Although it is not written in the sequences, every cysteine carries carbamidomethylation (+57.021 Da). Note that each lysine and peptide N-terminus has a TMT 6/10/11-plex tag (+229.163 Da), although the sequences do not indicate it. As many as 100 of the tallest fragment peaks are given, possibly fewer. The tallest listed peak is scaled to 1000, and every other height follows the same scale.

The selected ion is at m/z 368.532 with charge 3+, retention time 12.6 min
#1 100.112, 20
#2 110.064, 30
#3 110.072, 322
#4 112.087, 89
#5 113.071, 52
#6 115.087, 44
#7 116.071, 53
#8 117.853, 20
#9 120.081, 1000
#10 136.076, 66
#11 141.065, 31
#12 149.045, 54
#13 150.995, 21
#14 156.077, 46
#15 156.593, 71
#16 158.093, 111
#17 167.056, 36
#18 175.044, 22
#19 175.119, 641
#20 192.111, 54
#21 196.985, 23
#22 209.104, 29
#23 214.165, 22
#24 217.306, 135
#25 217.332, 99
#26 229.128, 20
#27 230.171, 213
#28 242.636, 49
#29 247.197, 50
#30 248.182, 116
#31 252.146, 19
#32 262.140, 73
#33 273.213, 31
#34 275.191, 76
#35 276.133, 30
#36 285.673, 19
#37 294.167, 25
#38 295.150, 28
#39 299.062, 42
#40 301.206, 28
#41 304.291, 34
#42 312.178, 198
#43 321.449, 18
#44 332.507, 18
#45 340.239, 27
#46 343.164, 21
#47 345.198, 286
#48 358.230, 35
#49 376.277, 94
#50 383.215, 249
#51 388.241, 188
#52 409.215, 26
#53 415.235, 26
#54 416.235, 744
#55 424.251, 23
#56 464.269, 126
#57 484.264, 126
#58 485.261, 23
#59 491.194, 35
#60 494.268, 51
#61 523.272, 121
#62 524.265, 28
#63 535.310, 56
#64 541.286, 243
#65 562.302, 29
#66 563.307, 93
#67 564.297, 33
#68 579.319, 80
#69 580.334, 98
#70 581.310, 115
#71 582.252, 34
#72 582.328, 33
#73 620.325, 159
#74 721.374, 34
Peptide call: DAFGTAHR
Chance of being right: 99%
Other possibilities: none found
Modified residues: only the fixed ones
Elemental formula: C45[13C]4H75N14[15N]O14
Matched intensity: 71%
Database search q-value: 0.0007
Residues the ladder does not order: none
Annotated peaks: 110.072 -> imm. H, 112.087 -> imm. R-NH3, 120.081 -> imm. F, 156.593 -> y(2)++, 158.093 -> y(1)-NH3+, 175.119 -> y(1)+, 192.111 -> y(3)++, 209.104 -> int. AH, 230.171 -> intact tag, 242.636 -> y(4)++, 262.140 -> y(5)-H2O++, 276.133 -> int. AFG, 294.167 -> y(2)-H2O+, 295.150 -> y(2)-NH3+, 312.178 -> y(2)+, 345.198 -> b(1)+, 383.215 -> y(3)+, 388.241 -> a(2)+, 416.235 -> b(2)+, 484.264 -> y(4)+, 523.272 -> y(5)-H2O+, 535.310 -> a(3)+, 541.286 -> y(5)+, 563.307 -> b(3)+, 620.325 -> b(4)+, 721.374 -> b(5)+

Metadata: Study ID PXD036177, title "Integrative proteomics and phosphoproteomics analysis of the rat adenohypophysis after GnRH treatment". Source organism: Rattus norvegicus. Conditions of this sample: material: adenohypophysis; multiplexed conditions: negative control and GnRH (gonadorelin) treated. enzyme=trypsin. Precursors were fragmented using HCD; instrument: Q Exactive HF.